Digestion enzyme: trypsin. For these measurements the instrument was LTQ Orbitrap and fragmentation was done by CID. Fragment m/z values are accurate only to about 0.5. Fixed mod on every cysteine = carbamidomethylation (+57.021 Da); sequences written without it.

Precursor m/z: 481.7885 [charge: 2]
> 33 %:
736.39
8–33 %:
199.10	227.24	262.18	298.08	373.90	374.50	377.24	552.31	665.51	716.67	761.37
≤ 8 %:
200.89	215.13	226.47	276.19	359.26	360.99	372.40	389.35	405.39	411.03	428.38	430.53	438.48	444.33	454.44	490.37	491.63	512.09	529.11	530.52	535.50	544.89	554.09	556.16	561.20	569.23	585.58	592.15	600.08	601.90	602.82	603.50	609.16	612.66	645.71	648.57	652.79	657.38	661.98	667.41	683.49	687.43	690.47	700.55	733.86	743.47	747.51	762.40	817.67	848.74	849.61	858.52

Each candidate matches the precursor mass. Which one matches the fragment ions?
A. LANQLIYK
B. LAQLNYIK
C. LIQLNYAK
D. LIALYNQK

The peptide is LIALYNQK (D). In terms of matched b and y ions, the counts are 2 for A, 2 for B, 3 for C and 9 for D.

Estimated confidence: 0.99
Matched peaks: 389.35 [y3+] | 552.31 [y4+] | 665.51 [y5+] | 736.39 [y6+] | 227.24 [b2+] | 298.08 [b3+] | 199.10 [a2+]